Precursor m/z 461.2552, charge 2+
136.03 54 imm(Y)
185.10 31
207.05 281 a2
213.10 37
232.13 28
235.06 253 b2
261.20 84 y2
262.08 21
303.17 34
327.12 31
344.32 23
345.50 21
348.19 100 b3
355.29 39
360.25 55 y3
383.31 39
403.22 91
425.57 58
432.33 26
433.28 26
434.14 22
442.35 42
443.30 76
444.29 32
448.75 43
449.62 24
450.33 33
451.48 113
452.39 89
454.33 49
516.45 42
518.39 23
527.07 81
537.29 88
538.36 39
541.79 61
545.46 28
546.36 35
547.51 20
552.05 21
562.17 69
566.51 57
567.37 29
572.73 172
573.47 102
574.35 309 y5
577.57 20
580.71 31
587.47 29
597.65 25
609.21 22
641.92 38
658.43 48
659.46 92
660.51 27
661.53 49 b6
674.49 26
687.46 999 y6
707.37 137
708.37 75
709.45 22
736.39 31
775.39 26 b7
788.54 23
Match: AYLDVVNK (prob. 99%)
PTMs: none
Chemical formula: C42H68N10O13
Error: -1.0 ppm
Cleavages seen: 5 of 7
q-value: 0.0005
Precursor neutral mass: 920.496 Da
Order not fixed by the main ion series: A1-Y2, D4-V5

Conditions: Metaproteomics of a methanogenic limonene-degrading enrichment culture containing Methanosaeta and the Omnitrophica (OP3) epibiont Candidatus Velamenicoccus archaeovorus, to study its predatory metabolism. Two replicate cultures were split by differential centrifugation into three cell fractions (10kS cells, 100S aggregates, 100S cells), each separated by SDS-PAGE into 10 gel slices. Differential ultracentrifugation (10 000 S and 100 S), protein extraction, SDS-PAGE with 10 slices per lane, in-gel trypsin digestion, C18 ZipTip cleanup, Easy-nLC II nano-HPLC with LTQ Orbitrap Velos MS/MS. Sample details: run type: fraction series; organism: Methanosaeta and Candidatus Velamenicoccus archaeovorus (enrichment culture); material: cells; medium: methanogenic medium with limonene as carbon source; fraction: gel slice 10. The digestion used trypsin. Instrument and fragmentation method: LTQ Orbitrap Velos, CID. Expect fragment mass errors of up to 0.5 m/z.